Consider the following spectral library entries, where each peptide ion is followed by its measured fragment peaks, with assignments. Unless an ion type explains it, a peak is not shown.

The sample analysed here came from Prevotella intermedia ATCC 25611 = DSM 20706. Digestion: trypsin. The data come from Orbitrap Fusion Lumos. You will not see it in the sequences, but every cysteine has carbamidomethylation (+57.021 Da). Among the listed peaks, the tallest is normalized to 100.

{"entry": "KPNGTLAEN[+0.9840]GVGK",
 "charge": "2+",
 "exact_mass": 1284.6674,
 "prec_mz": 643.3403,
 "moz": [101.11, 129.10, 130.09, 147.11, 186.12, 204.13, 209.13, 212.10, 226.15, 303.20, 322.19, 360.22, 370.17, 475.25, 498.26, 570.29, 579.29, 586.28, 604.29, 611.35, 634.33, 634.83, 675.33, 682.39, 788.41, 793.42, 811.43, 889.46, 908.44, 909.43, 926.46, 928.47, 946.48, 983.48, 1043.50, 1054.55, 1060.52, 1082.55, 1121.55, 1139.56, 1157.58],
 "ab": [13, 55, 6, 24, 17, 93, 5, 9, 23, 23, 14, 81, 10, 57, 8, 19, 51, 9, 18, 14, 84, 100, 28, 15, 15, 5, 12, 10, 11, 12, 40, 10, 34, 29, 8, 20, 41, 33, 7, 24, 60],
 "assignment": ["a1", "y1-H2O", "y1-NH3", "y1", "y2-H2O", "y2", "b2-NH3", "int PN", "b2", "y3", "b3-H2O", "y4", "int PNGT", "y5", "b5", "b12^2+", "y12^2+", "y6-H2O", "y6", "b6", "parent-H2O^2+", "parent-NH3^2+", "y7", "b7", "y8", "b8-H2O", "b8", "y9", "b9-H2O", "b9-NH3", "b9", "y10-H2O", "y10", "b10", "y11-NH3", "a11", "y11", "b11", "b12-H2O", "b12", "y12"]}
Confidence: 99%

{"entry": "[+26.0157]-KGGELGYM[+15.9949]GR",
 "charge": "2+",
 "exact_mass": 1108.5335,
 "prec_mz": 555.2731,
 "moz": [84.08, 86.10, 112.09, 127.12, 136.08, 155.12, 175.12, 195.11, 232.14, 398.20, 523.28, 535.27, 546.27, 546.76, 599.27, 648.35, 712.35, 834.42, 878.41, 891.44, 898.41, 955.44],
 "ab": [21, 6, 3, 4, 10, 21, 11, 3, 4, 5, 100, 7, 10, 62, 12, 8, 8, 5, 3, 18, 6, 17],
 "assignment": ["immonium K-NH3", "immonium L/I", "immonium R-NH3", "a1", "immonium Y", "b1", "y1", "b2-NH3", "y2", "b4", "parent-CH4SO^2+", "y5-CH4SO", "parent-H2O^2+", "parent-NH3^2+", "y5", "y6-CH4SO", "y6", "y8-CH4SO", "b8", "y9-CH4SO", "y8", "y9"]}
Confidence: 90%

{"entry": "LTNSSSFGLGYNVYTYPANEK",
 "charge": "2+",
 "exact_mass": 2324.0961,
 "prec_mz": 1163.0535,
 "moz": [136.08, 147.11, 187.14, 197.13, 202.08, 215.14, 216.10, 244.09, 258.14, 276.15, 283.14, 303.13, 311.17, 329.18, 335.14, 373.17, 390.20, 398.20, 412.18, 416.21, 434.20, 461.23, 485.24, 540.28, 541.26, 558.29, 572.27, 703.34, 719.33, 721.35, 776.36, 822.40, 985.46, 1084.52, 1198.57, 1199.58, 1361.64, 1418.66, 1531.74, 1532.75, 1588.76, 1735.83],
 "ab": [3, 3, 2, 3, 4, 4, 2, 2, 2, 3, 7, 3, 4, 3, 2, 4, 11, 2, 11, 4, 2, 5, 2, 7, 9, 100, 2, 2, 2, 26, 4, 18, 22, 4, 7, 7, 4, 18, 4, 4, 11, 3],
 "assignment": ["immonium Y", "y1", "a2", "b2-H2O", "int NS", "b2", "int TN", "int NE", "y2-H2O", "y2", "int PAN", "int TNS", "b3-H2O", "b3", "int GYN", "y3-NH3", "y3", "b4-H2O", "int PANE", "b4", "int GYNV", "y4", "b5-H2O", "y5-H2O", "y5-NH3", "y5", "b6-H2O", "y6-H2O", "b7-H2O", "y6", "b8-H2O", "y7", "y8", "y9", "y10", "y10 iso1", "y11", "y12", "y13", "y13 iso1", "y14", "y15"]}
Confidence: 99%